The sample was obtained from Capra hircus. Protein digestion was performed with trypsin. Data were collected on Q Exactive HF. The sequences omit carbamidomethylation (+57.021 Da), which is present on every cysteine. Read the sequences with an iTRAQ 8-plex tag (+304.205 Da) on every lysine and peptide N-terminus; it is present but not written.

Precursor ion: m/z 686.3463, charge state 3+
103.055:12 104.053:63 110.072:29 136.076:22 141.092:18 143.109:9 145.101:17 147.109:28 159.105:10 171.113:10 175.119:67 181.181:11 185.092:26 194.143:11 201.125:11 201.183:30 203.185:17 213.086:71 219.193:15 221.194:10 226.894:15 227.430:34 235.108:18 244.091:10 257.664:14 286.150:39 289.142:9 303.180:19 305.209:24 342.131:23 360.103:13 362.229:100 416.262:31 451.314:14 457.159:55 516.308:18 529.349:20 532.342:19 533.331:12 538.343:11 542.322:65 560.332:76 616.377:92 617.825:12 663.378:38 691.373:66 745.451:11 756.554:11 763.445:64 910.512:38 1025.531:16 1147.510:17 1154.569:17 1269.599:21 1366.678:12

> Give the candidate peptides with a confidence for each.
GPTMPDEDFFSLIQR, very high

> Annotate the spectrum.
{"362.229": "b1", "616.377": "y5", "560.332": "b3", "213.086": "int PD", "175.119": "y1", "691.373": "b4", "542.322": "b3-H2O", "763.445": "y6", "104.053": "imm. M", "457.159": "int PDED", "286.150": "y2-NH3", "663.378": "a4", "910.512": "y7", "416.262": "y3", "185.092": "int PD-CO", "342.131": "int PDE", "1269.599": "y10", "529.349": "y4", "532.342": "a3", "303.180": "y2", "235.108": "int FS", "1147.510": "b8", "1154.569": "y9", "1025.531": "y8", "360.103": "int DED", "1366.678": "y11", "201.125": "int SL"}

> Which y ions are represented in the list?
y1, y2, y3, y4, y5, y6, y7, y8, y9, y10 and y11.

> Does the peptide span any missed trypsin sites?
No site was missed.

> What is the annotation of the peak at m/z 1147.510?
m/z 1147.510 is assigned as b8, that is, the first 8 residues (GPTMPDED), charge 1+.

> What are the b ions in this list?
b1, b3, b4 and b8.